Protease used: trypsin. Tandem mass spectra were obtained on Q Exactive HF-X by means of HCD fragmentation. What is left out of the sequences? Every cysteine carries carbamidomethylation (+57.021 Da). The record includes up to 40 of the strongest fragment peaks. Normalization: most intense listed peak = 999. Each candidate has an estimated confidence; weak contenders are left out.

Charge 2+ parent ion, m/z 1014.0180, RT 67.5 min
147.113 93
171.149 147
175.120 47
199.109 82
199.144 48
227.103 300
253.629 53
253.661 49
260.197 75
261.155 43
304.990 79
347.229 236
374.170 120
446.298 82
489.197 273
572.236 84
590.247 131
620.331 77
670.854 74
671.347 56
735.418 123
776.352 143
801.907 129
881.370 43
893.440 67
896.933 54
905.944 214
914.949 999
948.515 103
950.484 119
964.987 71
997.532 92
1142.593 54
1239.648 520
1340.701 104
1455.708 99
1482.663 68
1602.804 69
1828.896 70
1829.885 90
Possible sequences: {"VVPEFDTPGHTQSWVSIK": 0.99}
Mods: none | Molecular formula: C93H139N23O28 | Monoisotopic mass: 2026.0160 Da | Mass error: +2.7 ppm | Share of listed intensity explained: 78% | Backbone bonds with an ion: 11 of 17 | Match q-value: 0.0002
Labelled peaks:
914.949	y16^2
1239.648	y11
227.103	internal PE
489.197	internal PEFD
347.229	y3
905.944	y16-18^2
171.149	a2
590.247	internal PEFDT
801.907	y14^2
374.170	internal PEF
1340.701	y12
948.515	y8
1455.708	y13
147.113	y1
1829.885	y16 13C
446.298	y4
199.109	internal TP
620.331	y11^2
260.197	y2
670.854	y12^2
1828.896	y16
1602.804	y14
1142.593	y10
199.144	b2